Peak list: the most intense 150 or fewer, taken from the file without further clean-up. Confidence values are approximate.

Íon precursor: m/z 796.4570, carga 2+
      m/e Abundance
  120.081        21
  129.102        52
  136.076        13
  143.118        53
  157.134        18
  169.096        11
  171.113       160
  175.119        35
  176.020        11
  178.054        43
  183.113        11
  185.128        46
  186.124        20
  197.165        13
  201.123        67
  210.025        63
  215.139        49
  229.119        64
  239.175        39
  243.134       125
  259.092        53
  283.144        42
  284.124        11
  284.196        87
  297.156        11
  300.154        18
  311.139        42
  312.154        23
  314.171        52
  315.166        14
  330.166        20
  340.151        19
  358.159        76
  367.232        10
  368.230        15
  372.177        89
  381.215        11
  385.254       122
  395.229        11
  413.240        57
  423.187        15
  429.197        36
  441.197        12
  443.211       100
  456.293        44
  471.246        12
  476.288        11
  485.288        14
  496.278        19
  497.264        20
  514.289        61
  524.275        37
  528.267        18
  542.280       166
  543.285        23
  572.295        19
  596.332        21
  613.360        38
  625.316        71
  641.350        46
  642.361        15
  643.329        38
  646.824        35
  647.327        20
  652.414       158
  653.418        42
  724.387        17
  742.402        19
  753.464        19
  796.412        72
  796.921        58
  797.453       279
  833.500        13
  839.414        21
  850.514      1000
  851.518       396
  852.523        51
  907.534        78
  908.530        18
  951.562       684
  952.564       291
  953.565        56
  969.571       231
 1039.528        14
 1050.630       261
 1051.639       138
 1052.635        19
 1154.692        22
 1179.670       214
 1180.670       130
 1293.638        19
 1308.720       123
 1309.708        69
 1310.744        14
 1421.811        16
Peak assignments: 143.118 (a2), 157.134 (internal AL-CO), 169.096 (internal AP), 171.113 (b2), 175.119 (y1), 183.113 (internal VT-H2O), 185.128 (internal AL), 201.123 (internal VT), 215.139 (internal LE-CO), 229.119 (internal EV), 243.134 (internal LE), 259.092 (internal EE), 284.196 (b3), 300.154 (internal TPT), 312.154 (internal EVT-H2O), 314.171 (internal ALE), 330.166 (internal EVT), 340.151 (internal EEV-H2O), 358.159 (internal EEV), 368.230 (y3-NH3), 372.177 (internal LEE), 385.254 (y3), 395.229 (b4-H2O), 413.240 (b4), 443.211 (internal ALEE), 456.293 (y4), 471.246 (internal LEEV), 476.288 (y9++), 514.289 (a5), 524.275 (b5-H2O), 542.280 (b5), 543.285 (b5 13C), 613.360 (a6), 641.350 (b6), 652.414 (y6), 653.418 (y6 13C), 724.387 (b7-H2O), 742.402 (b7), 753.464 (y7), 850.514 (y8), 851.518 (y8 13C), 852.523 (y8 13C2), 951.562 (y9), 952.564 (y9 13C), 953.565 (y9 13C2), 1050.630 (y10), 1051.639 (y10 13C), 1052.635 (y10 13C2), 1179.670 (y11), 1180.670 (y11 13C), 1308.720 (y12), 1421.811 (y13)
Plausible peptides:
1. VALEEVTPTPVAPIR	almost certain, 99%
Modified residues: none
Theoretical neutral mass: 1590.8981 Da
Precursor mass error: +0.8 ppm
Share of listed intensity explained: 76%
Backbone bonds with an ion: 11 of 14
Protein match: GST N-terminal domain-containing protein (PA0467, Q9I651)
Position in protein: 32-46
Measured neutral mass: 1590.899 Da
Residues the ladder does not order: V1-A2, P10-V11, P13-I14

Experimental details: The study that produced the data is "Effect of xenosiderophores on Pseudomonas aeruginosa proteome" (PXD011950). The sample material stems from Pseudomonas aeruginosa PAO1. The sample: strain: PAO1; material: cell lysate; medium: iron-starvation medium. Digestion enzyme: trypsin. Recorded on Q Exactive.